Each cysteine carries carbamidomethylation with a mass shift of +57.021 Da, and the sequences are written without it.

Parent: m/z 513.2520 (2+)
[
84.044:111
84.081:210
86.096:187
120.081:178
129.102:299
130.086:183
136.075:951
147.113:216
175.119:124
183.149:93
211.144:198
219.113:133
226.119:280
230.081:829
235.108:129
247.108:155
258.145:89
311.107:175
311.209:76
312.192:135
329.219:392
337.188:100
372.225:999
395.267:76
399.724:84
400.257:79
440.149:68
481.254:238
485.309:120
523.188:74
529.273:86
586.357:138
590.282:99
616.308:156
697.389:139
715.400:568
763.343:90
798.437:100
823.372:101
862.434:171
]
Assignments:
y1+ +K	147.113
y3+ +PQ	372.225
y4+ +L	485.309
y5+ +T	586.357
y6+ +E	715.400
y7+ +M(+15.99)	862.434
b2+ +YM(+15.99)	311.107
b3+ +E	440.149
y1-H2O+	129.102
y1-NH3+	130.086
y2-NH3+	258.145
y6-H2O+	697.389
y7-CH4SO+	798.437
b2-CH4SO+	247.108
b4-H2O+	523.188
b5-CH4SO+	590.282
prec-CH4SO++	481.254
LP-CO internal	183.149
LP internal	211.144
PQ internal	226.119
TLP internal	312.192
Imm-E-H2O	84.044
Imm-K-NH3	84.081
Imm-L/I	86.096
Imm-Y	136.075
Match: YM(+15.99)ETLPQK (prob. 0.99)
Mods: oxidation on M2
Theoretical neutral mass: 1024.4899 Da
Mass error: -0.5 ppm
Explained intensity: 69%
Backbone bonds with an ion: 6 of 7
Neutral mass: 1024.489 Da
Order not fixed by the main ion series: P6-Q7

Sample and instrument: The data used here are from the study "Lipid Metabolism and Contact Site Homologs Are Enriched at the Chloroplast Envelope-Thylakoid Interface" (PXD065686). Origin (species): Lathyrus oleraceus. Pea chloroplasts were lysed, and membranes were separated on discontinuous then continuous sucrose gradients. Fractions were TCA-precipitated, gel-loaded and digested in-gel with trypsin. Peptides were run by nano-LC-MS/MS on a CSH C18 column with an Orbitrap Eclipse and searched with Mascot. The digest was prepared with trypsin. Data were collected on Orbitrap Eclipse.